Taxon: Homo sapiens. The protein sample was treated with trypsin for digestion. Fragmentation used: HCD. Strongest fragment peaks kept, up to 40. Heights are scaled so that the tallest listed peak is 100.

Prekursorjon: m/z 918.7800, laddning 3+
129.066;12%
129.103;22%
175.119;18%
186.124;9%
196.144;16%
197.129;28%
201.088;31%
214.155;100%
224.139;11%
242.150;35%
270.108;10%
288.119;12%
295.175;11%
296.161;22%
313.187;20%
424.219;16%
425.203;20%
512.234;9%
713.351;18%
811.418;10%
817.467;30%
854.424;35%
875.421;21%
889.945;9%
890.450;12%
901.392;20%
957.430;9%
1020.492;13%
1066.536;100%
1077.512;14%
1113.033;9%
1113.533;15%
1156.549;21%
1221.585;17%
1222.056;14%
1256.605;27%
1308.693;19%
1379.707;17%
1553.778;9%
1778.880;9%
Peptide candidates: {"QIAESANSSSPQSSAGGKPAMSYASALR picked at isotope +1": "strong, 90%"}
Mods: none; Molecular formula: C113H185N35O43S; Calculated monoisotopic mass: 2752.3086 Da; Bonds covered: 11 of 27; From protein: Probable helicase with zinc finger domain (HELZ, P42694); Position in protein: 1874-1901; Taxon: Homo sapiens; Neutral mass: 2753.318 Da (M+1 peak); Order not shown by the fragments: Q1-I2, P11-Q12, A15-K18, P19-L27
Fragment matches:
* 175.12 = y1
* 1066.54 = y10
* 1379.71 = y14
* 1553.78 = y16
* 1778.88 = y18
* 889.95 = y18++
* 1020.49 = y21++
* 1077.51 = y22++
* 1113.03 = y23++
* 1156.55 = y24++
* 242.15 = b2
* 313.19 = b3
* 224.14 = b2-H2O
* 295.18 = b3-H2O
* 296.16 = b3-NH3
* 424.22 = b4-H2O
* 425.20 = b4-NH3
* 512.23 = b5-NH3
* 957.43 = b10-H2O
* 214.16 = a2
* 129.07 = int. AG
* 186.12 = int. GK
* 201.09 = int. AE
* 270.11 = int. AES-H2O
* 288.12 = int. AES
* 890.45 = y18++ M+1
* 1113.53 = y23++ M+1